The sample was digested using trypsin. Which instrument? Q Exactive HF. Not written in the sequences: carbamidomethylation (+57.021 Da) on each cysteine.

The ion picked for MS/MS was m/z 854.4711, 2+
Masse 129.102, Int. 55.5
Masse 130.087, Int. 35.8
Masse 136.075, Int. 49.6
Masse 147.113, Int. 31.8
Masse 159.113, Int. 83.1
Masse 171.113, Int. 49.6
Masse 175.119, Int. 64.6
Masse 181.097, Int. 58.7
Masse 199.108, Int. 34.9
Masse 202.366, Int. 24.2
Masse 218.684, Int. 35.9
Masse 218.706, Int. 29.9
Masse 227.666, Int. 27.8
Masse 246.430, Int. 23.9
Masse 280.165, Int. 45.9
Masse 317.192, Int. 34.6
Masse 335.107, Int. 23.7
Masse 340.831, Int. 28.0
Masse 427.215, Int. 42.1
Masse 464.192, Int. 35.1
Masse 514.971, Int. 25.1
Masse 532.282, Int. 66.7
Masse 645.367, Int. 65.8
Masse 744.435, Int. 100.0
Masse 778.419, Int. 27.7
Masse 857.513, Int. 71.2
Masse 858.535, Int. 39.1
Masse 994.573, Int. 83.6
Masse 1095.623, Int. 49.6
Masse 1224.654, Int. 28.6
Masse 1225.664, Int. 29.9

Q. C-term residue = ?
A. R = arginine.

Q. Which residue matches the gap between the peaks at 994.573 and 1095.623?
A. Taking the difference yields 101.050, in agreement with threonine (T), residue mass 101.048.

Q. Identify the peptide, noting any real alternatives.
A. SVPTVETHLVISQAAR (very strong, 99%)

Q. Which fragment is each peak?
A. 175.119 is y1 +R; 317.192 is y3 +AA; 532.282 is y5 +SQ; 645.367 is y6 +I; 744.435 is y7 +V; 857.513 is y8 +L; 994.573 is y9 +H; 1095.623 is y10 +T; 1224.654 is y11 +E; 159.113 is a2; 171.113 is int. PT-CO; 181.097 is int. PT-H2O; 199.108 is int. PT; 427.215 is int. PTVE; 1225.664 is y11 13C